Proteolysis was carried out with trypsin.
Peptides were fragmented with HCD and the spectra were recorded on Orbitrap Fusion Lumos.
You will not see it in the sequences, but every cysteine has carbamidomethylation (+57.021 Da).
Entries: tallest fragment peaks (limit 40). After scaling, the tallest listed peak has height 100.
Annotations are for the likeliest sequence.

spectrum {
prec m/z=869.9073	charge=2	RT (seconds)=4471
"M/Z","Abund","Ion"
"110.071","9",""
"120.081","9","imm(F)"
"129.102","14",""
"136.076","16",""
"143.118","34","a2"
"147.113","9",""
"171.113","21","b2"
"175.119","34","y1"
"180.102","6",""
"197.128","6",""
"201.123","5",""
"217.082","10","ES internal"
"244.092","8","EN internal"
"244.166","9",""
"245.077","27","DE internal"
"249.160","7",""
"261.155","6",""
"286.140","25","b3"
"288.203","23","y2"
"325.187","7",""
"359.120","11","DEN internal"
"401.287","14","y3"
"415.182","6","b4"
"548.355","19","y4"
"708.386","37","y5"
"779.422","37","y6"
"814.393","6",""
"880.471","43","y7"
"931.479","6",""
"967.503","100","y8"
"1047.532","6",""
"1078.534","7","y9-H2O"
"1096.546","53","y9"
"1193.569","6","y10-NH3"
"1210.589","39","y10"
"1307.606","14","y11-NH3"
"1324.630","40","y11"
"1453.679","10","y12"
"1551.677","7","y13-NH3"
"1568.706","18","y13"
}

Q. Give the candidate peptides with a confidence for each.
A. AVDENNESTACFLIR (99%)

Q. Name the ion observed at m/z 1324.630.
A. That's y11 at m/z 1324.630, in other words the last 11 residues (NNESTACFLIR), charge 1+.

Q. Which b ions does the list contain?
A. b2, b3 and b4.